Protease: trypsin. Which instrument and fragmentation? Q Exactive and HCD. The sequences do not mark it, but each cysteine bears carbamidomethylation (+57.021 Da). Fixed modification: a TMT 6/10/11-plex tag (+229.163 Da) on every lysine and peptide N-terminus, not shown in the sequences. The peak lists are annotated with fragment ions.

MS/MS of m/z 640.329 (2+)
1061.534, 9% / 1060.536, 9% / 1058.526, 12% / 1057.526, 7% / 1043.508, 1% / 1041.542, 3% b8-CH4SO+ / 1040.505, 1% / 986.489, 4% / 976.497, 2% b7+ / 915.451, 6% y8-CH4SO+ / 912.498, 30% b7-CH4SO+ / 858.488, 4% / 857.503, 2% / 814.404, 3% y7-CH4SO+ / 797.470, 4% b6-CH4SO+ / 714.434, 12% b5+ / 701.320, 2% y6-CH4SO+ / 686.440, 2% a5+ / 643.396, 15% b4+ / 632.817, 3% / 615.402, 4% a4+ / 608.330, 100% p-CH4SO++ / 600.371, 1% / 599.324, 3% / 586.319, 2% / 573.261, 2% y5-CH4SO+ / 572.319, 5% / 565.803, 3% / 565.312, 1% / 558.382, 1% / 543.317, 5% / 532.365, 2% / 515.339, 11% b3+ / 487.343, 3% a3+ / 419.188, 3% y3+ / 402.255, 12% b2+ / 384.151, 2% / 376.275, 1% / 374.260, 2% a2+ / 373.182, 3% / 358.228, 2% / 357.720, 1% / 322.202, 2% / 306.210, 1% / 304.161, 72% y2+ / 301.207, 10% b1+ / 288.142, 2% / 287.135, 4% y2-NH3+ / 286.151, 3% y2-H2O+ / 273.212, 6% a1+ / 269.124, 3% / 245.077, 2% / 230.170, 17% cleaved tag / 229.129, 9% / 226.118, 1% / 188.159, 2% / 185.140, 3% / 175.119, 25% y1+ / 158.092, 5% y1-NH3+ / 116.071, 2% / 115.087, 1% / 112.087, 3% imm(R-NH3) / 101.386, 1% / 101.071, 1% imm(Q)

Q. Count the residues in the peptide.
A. Peptide length = 9 residues.

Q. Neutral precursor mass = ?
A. The m/z less the proton mass (1.00728), all multiplied by 2, is 1278.643 Da.

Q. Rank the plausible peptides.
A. ATLQAM[+15.9949]DER
Confidence: high, 99%